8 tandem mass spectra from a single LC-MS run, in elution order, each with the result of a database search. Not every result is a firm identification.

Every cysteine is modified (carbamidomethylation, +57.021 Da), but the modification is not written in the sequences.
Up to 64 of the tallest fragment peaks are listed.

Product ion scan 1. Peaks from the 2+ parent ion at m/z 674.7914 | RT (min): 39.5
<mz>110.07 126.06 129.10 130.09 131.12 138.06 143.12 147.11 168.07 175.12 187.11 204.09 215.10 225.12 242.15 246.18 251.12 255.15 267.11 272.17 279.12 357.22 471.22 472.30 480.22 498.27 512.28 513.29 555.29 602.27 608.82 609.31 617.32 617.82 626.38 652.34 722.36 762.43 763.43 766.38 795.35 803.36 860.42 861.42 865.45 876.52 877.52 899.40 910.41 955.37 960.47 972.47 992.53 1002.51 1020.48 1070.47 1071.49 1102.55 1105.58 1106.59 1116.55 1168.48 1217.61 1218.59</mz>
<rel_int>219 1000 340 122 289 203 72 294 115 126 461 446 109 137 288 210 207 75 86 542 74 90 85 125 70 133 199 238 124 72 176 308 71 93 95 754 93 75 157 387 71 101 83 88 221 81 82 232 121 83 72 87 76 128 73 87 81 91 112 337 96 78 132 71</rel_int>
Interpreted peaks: 147.11 y1 +K | 602.27 y5 | 899.40 y8 +PAE | 1070.47 y10 +GN | 279.12 b2 +MF | 129.10 y1-H2O | 130.09 y1-NH3 | 251.12 a2 | 110.07 imm(H)
Interpretation: MFGNPAEHCASK
Match confidence: fairly confident
Theoretical neutral mass: 1347.5700 Da | Explained intensity: 14% | Source protein: Hypoxia up-regulated protein 1 (DPMN_127647, A0A9D4GY04) | Residues the ladder does not order: M1-F2, G3-N4, P5-E7, H8-S11

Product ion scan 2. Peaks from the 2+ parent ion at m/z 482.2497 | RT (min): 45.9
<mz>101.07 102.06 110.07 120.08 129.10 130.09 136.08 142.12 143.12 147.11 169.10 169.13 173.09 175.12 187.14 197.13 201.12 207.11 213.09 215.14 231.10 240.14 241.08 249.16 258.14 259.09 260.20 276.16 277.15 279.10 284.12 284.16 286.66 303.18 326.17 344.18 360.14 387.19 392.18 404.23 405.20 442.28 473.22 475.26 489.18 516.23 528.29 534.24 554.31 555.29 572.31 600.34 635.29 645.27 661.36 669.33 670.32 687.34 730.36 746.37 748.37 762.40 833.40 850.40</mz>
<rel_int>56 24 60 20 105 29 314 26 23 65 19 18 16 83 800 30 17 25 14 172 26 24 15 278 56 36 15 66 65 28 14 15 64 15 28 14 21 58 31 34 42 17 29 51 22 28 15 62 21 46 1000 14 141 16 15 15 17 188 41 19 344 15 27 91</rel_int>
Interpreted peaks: 175.12 y1 +R | 303.18 y2 +Q | 404.23 y3 +T | 475.26 y4 +A | 572.31 y5 +P | 286.66 y5++ | 687.34 y6 +D | 850.40 y7 +Y | 277.15 b2 +IY | 392.18 b3 +D | 554.31 y5-H2O | 555.29 y5-NH3 | 669.33 y6-H2O | 670.32 y6-NH3 | 249.16 a2 | 169.10 internal-PA | 173.09 internal-AT | 213.09 internal-DP | 279.10 internal-YD | 284.12 internal-DPA | 101.07 imm(Q) | 136.08 imm(Y)
Interpretation: IYDPATQR
Match confidence: confident
Theoretical neutral mass: 962.4821 Da | Explained intensity: 48% | Source protein: P-type domain-containing protein (DPMN_025947, A0A9D4LRZ4) | Residues the ladder does not order: none

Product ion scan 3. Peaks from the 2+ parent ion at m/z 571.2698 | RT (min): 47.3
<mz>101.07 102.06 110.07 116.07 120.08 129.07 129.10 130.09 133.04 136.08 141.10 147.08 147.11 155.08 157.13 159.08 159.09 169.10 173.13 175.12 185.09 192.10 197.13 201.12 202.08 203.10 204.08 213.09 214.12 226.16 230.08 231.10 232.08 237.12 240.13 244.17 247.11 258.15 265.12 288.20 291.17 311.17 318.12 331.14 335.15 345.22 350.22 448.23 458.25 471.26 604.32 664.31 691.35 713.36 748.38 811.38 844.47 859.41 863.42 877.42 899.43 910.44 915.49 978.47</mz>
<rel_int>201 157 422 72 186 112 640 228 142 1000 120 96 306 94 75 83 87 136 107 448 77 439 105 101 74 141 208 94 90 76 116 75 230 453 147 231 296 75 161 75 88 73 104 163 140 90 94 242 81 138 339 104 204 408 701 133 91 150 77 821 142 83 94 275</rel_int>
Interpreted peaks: 175.12 y1 +R | 335.15 y2 +C | 448.23 y3 +I | 604.32 y5 +GV | 691.35 y6 +S | 748.38 y7 +G | 877.42 y8 +E | 978.47 y9 +T | 265.12 b2 +YT | 318.12 y2-NH3 | 859.41 y8-H2O | 247.11 b2-H2O | 237.12 a2 | 203.10 internal-TE-CO | 213.09 internal-TE-H2O | 231.10 internal-TE | 102.06 imm(E) | 133.04 imm(C(cam)) | 136.08 imm(Y)
Interpretation: YTEGSGVICR
Match confidence: confident
Theoretical neutral mass: 1140.5234 Da | Explained intensity: 46% | Source protein: Maestro heat-like repeat-containing protein family member 1 (DPMN_177843, A0A9D4IM11) | Residues the ladder does not order: G6-V7

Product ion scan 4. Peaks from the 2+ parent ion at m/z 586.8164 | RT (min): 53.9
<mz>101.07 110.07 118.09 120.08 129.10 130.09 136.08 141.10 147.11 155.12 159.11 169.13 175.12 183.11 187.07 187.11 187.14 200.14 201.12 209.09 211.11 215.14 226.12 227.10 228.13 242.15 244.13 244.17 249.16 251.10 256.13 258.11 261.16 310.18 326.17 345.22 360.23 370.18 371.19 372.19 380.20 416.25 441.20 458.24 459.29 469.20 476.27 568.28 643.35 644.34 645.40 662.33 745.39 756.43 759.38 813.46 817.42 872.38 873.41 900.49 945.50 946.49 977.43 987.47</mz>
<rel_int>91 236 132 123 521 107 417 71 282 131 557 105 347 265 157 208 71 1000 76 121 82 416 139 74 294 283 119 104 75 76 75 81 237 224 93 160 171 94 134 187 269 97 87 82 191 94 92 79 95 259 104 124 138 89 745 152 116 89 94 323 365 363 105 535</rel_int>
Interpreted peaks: 147.11 y1 +K | 261.16 y2 +N | 360.23 y3 +V | 459.29 y4 +V | 645.40 y6 +SV | 945.50 y9 +GDQ | 228.13 b2 +NL | 129.10 y1-H2O | 130.09 y1-NH3 | 244.13 y2-NH3 | 756.43 y7-NH3 | 211.11 b2-NH3 | 200.14 a2 | 101.07 imm(Q)
Interpretation: NLGDQSVVVNK
Match confidence: confident
Theoretical neutral mass: 1171.6197 Da | Explained intensity: 28% | Source protein: Dolichyl-diphosphooligosaccharide--protein glycosyltransferase subunit 2 (DPMN_069810, A0A9D3YZQ2) | Residues the ladder does not order: N1-L2, G3-Q5, S6-V7

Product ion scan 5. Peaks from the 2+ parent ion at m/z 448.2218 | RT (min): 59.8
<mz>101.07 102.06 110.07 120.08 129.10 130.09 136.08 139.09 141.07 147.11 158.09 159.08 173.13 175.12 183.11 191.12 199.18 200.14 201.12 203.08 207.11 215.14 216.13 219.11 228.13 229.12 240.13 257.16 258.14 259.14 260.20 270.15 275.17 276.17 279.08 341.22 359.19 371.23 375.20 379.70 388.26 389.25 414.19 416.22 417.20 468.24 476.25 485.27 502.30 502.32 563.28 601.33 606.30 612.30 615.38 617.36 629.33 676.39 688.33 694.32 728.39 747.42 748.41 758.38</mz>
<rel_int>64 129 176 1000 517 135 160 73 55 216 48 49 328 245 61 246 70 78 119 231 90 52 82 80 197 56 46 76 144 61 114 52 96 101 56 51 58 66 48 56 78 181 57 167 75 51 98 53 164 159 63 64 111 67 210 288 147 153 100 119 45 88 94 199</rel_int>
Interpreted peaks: 175.12 y1 +R | 276.17 y2 +T | 389.25 y3 +I | 617.36 y5 +DI | 748.41 y6 +M | 279.08 b2 +M[Oxidation]M | 158.09 y1-NH3 | 259.14 y2-NH3
Interpretation: M[Oxidation]MDIITR
Match confidence: leaning
Next best: MM[Oxidation]DIITR (doubtful)
The site of the modification is ambiguous.
Source protein: Small ribosomal subunit protein eS1 (DPMN_115966, A0A9D4KNV9)

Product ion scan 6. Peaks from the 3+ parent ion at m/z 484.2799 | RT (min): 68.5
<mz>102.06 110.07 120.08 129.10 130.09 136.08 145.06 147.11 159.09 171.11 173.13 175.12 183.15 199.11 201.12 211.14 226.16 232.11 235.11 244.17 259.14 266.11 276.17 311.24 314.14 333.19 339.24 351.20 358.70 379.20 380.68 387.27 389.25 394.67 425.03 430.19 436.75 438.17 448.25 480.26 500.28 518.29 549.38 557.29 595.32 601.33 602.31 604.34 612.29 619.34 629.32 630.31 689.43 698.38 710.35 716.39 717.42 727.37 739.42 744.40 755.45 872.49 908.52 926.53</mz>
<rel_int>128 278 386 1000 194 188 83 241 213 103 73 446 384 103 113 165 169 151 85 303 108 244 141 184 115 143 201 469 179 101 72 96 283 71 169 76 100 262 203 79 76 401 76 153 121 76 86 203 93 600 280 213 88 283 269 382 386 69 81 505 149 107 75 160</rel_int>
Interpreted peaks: 175.12 y1 +R | 276.17 y2 +T | 389.25 y3 +I | 518.29 y4 +E | 619.34 y5 +T | 716.39 y6 +P | 358.70 y6++ | 926.53 y8 +PL | 259.14 y2-NH3 | 500.28 y4-H2O | 601.33 y5-H2O | 602.31 y5-NH3 | 698.38 y6-H2O | 908.52 y8-H2O | 266.11 b3-H2O | 379.20 b4-H2O | 604.34 b6-H2O | 102.06 a1 | 339.24 internal-PIK | 549.38 internal-PIKPL
Interpretation: EGPIKPLPTEITR
Match confidence: confident
Theoretical neutral mass: 1449.8191 Da | Explained intensity: 33% | Source protein: Profilin (DPMN_127941, A0A9D4H676) | Residues the ladder does not order: E1-K5, P6-L7

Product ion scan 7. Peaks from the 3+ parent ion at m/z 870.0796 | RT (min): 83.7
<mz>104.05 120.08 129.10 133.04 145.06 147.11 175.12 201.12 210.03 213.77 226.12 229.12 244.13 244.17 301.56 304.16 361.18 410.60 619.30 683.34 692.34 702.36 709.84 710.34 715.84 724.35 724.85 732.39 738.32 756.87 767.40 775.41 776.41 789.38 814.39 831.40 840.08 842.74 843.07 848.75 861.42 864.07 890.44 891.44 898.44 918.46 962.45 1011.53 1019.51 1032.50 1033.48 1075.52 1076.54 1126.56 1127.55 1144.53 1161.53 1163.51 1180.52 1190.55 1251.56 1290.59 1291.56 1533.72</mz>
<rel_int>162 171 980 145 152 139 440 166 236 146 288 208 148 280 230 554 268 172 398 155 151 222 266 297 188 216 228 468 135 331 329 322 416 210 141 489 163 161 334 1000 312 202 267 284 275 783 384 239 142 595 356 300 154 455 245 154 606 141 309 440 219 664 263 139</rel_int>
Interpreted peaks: 175.12 y1 +R | 304.16 y2 +E | 619.30 y5 +SVE | 732.39 y6 +L | 861.42 y7 +E | 918.46 y8 +G | 1032.50 y9 +N | 1161.53 y10 +E | 1290.59 y11 +E | 709.84 y12++ +K | 1533.72 y13 +D | 702.36 b6 | 831.40 b7 +E | 962.45 b8 +M | 1075.52 b9 +L | 1190.55 b10 +D | 724.35 b12++ +KE | 1144.53 y10-NH3 | 814.39 b7-NH3 | 898.44 b8-CH4SO | 1011.53 b9-CH4SO | 1126.56 b10-CH4SO | 715.84 b12-NH3++ | 848.75 prec-CH4SO+++ | 864.07 prec-H2O+++ | 201.12 internal-LS | 229.12 internal-EV | 244.13 internal-DK | 104.05 imm(M) | 710.34 y12++ iso1 | 724.85 b12++ iso1
Interpretation: AM[Oxidation]REVVEMLDKEENGELSVEER
Match confidence: confident
Theoretical neutral mass: 2607.2156 Da | Explained intensity: 57% | Source protein: 14-3-3 domain-containing protein (DPMN_189858, A0A9D4IB75) | Residues the ladder does not order: A1-V6, S18-E20

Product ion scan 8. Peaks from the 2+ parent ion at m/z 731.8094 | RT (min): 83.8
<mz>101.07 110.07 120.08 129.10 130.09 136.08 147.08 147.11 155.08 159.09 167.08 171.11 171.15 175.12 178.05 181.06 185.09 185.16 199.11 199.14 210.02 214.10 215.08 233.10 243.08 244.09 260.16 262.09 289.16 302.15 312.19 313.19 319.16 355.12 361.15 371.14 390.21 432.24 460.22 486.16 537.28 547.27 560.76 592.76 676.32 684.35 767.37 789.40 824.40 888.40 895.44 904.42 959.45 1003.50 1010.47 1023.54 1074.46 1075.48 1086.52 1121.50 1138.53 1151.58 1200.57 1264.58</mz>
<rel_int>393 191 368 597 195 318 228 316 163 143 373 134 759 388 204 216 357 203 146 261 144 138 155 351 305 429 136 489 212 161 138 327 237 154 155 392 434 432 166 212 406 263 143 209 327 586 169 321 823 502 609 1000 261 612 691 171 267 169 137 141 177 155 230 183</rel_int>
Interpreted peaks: 175.12 y1 +R | 289.16 y2 +N | 390.21 y3 +T | 537.28 y4 +F | 684.35 y5 +F | 888.40 y7 +GM[Oxidation] | 959.45 y8 +A | 1074.46 y9 +D | 824.40 y7-CH4SO | 895.44 y8-CH4SO | 1010.47 y9-CH4SO | 1138.53 y10-CH4SO | 592.76 y10-H2O++ | 243.08 b2-H2O | 371.14 b3-H2O | 486.16 b4-H2O | 233.10 a2 | 361.15 a3 | 244.09 internal-DAG | 101.07 imm(Q) | 120.08 imm(F)
Interpretation: EMQDAGM[Oxidation]FFTNR
Match confidence: confident
Theoretical neutral mass: 1461.6017 Da | Explained intensity: 42% | Source protein: CAP N-terminal domain-containing protein (DPMN_070863, A0A9D3Z251) | Residues the ladder does not order: E1-Q3, G6-M7
Probably mixed in: VVNM[Oxidation]VDIEDLGDK (2+), giving 147.11 y1 | 199.14 b2 | 313.19 b3 | 319.16 y3 | 432.24 y4 | 460.22 b4 | 547.27 y5 | 676.32 y6 | 789.40 y7 | 904.42 y8 | 1003.50 y9

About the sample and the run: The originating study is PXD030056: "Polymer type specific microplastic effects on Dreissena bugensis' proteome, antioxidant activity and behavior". Sample origin: Dreissena rostriformis bugensis. The sample: material: digestive gland. enzyme=trypsin. Analysis was carried out on Q Exactive HF-X.